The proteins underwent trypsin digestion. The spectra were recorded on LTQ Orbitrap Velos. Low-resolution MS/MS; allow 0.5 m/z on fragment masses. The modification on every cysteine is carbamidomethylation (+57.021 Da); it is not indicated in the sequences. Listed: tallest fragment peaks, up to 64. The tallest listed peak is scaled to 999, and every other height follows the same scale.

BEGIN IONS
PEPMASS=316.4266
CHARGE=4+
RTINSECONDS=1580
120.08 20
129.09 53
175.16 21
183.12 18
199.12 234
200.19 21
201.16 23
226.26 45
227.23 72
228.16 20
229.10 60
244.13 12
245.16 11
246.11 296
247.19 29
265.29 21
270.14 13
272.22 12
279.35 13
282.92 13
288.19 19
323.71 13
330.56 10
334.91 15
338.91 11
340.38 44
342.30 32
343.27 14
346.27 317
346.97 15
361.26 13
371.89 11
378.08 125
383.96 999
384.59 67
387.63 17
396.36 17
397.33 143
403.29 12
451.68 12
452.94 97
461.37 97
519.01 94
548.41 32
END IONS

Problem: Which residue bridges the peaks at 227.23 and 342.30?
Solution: gap=115.07; residue=aspartate (D); residue mass=115.03

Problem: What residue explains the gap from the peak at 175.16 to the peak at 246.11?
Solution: The match is alanine (A): gap 70.95, residue mass 71.04.

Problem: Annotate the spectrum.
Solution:
383.96  y_9+++
346.27  y_8+++
246.11  y_2
199.12  a_2
397.33  y_6++
378.08  y_9-H2O+++ or b_6-H2O++
461.37  y_7++
519.01  y_8++
227.23  b_2
229.10  y_2-NH3
342.30  b_3
175.16  y_1

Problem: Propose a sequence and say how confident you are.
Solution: LLDKFREDAR, firm, 99%

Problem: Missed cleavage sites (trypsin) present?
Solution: 2, C-terminal to K4 and R6.

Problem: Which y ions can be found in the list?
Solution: y1, y2, y6, y7, y8 and y9.